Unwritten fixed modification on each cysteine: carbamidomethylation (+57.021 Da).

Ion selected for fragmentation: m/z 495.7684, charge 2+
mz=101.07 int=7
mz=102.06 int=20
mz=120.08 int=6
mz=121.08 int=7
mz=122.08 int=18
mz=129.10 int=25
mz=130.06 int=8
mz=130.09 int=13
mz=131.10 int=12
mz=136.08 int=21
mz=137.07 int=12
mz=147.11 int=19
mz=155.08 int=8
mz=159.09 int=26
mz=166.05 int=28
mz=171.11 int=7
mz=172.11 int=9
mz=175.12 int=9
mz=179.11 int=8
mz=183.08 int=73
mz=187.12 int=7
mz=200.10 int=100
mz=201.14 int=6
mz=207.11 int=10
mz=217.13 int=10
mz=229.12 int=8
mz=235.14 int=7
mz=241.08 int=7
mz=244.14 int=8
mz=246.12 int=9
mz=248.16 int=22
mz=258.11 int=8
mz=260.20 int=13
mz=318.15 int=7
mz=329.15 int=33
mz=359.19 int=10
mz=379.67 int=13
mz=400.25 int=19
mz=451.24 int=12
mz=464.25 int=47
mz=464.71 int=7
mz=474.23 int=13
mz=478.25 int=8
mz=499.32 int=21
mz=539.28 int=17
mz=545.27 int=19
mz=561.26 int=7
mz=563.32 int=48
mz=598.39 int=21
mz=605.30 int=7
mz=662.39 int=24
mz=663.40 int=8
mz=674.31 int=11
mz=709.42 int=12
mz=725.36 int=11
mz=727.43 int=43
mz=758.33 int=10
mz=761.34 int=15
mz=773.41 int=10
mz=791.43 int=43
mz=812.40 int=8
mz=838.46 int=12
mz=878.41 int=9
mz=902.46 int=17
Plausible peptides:
- AQEVVGM[Oxidation]LK: 0.99
PTMs: oxidation on M7; Formula: C42H75N11O14S; Monoisotopic mass: 989.5216 Da; Precursor mass error: +0.7 ppm; Share of listed intensity explained: 58%; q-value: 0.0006; Source protein: Photosystem I reaction center subunit V, chloroplastic (LOC112286277, A9SH79); Protein's organism: Physcomitrium patens
Ions assigned: 200.10 (b2), 183.08 (b2-NH3), 563.32 (y5), 464.25 (y4), 727.43 (y7-CH4SO), 791.43 (y7), 329.15 (b3), 129.10 (y1-H2O), 662.39 (y6), 598.39 (y6-CH4SO), 499.32 (y5-CH4SO), 102.06 (immonium E), 147.11 (y1), 400.25 (y4-CH4SO), 902.46 (y8-NH3), 260.20 (y2), 130.09 (y1-NH3), 451.24 (y8-H2O^2), 172.11 (a2), 258.11 (int. QE), 229.12 (int. EV), 101.07 (immonium Q), 318.15 (int. GM[Oxidation]L)

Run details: Species sampled: Physcomitrium patens. Sample conditions: material: protonema; treatment: low light; mixed genotypes: wild type background (plastid roGFP2 sensor line) and gr1 knockout. The digest was prepared with trypsin. The measurements used Q Exactive as the mass spectrometer and HCD for fragmentation.